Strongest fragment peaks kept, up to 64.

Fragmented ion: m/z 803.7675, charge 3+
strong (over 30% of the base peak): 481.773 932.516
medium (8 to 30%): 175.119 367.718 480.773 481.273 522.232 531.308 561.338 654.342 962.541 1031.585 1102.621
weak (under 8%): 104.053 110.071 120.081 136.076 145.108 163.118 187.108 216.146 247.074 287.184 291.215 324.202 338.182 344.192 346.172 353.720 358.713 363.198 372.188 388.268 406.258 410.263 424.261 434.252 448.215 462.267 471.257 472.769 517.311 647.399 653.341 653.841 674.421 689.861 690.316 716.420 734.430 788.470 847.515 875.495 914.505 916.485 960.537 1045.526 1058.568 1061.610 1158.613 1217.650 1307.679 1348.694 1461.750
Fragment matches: [(175.119, "y1"), (363.198, "y3"), (462.267, "y4"), (561.338, "y5"), (674.421, "y6"), (788.470, "y7"), (875.495, "y8"), (932.516, "y9"), (1031.585, "y10"), (1102.621, "y11"), (1217.650, "y12"), (1348.694, "y13"), (647.399, "b3"), (324.202, "b3(2+)"), (734.430, "b4"), (367.718, "b4(2+)"), (847.515, "b5"), (424.261, "b5(2+)"), (962.541, "b6"), (481.773, "b6(2+)"), (1061.610, "b7"), (531.308, "b7(2+)"), (1307.679, "b9"), (654.342, "b9(2+)"), (689.861, "b10(2+)"), (346.172, "y3-NH3"), (914.505, "y9-H2O"), (716.420, "b4-H2O"), (358.713, "b4-H2O(2+)"), (472.769, "b6-H2O(2+)"), (1058.568, "b18-H2O(2+)"), (187.108, "int. VS"), (247.074, "int. MD"), (372.188, "int. GSNI"), (104.053, "immonium M"), (145.108, "tag ion")]
Interpretation: [iTRAQ4plex]-K[iTRAQ4plex]TESIDVMDAVGSNIVVSTR [0.99]
Mods: an iTRAQ 4-plex tag on the N-terminus and an iTRAQ 4-plex tag on K1; Molecular formula: C96[13C]6H177N27[15N]2O35S; Monoisotopic mass: 2408.2825 Da; Explained intensity: 76%; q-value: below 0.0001; Protein match: NADH-ubiquinone oxidoreductase 75 kDa subunit, mitochondrial (Ndufs1, Q91VD9); Location: 247-266; Observed mass: 2408.281 Da; Order not shown by the fragments: K1-E3, S18-T19

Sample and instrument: Species of origin: Mus musculus. Conditions of this sample: material: sperm; itraq mix: Cmtm4 knockout and wild type. Proteolysis was carried out with trypsin. The mass spectrometer used for acquisition was Q Exactive.